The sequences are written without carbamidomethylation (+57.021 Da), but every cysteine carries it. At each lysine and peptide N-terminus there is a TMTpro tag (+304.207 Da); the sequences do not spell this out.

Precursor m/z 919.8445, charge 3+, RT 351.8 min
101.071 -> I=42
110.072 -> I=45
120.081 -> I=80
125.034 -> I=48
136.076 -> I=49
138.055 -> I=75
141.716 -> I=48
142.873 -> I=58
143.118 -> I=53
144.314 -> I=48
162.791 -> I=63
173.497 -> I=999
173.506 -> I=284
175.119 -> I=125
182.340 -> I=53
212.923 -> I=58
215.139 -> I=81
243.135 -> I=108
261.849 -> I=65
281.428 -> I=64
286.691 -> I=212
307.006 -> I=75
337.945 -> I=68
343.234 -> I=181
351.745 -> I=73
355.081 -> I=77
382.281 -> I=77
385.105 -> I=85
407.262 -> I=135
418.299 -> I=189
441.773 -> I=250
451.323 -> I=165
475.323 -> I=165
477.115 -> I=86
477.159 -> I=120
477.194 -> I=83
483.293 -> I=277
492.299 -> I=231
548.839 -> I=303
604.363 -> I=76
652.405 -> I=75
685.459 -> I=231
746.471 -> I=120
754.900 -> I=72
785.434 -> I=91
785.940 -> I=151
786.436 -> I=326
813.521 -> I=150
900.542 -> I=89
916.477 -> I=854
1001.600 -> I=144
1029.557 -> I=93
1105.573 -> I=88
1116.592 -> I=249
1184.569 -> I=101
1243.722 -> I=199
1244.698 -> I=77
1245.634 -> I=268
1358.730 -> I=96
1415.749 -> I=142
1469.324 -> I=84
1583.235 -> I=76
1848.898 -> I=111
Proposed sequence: IGPLQSTLEVGLESLPLSVSEER, probability 0.99
Error: -0.6 ppm | Share of listed intensity explained: 33% | Species: Mus musculus | Observed mass: 2756.512 Da
Ion assignments: 175.119 (y1), 916.477 (y8), 1029.557 (y9), 1116.592 (y10), 1245.634 (y11), 1358.730 (y12), 1415.749 (y13), 418.299 (b1), 475.323 (b2), 685.459 (b4), 813.521 (b5), 900.542 (b6), 1001.600 (b7), 1243.722 (b9), 101.071 (imm. Q)

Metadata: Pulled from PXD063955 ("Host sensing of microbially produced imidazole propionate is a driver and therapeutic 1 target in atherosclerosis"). Sample species: Mus musculus. Peptides were produced with trypsin as the protease. The measurements used Orbitrap Fusion as the mass spectrometer and HCD for fragmentation.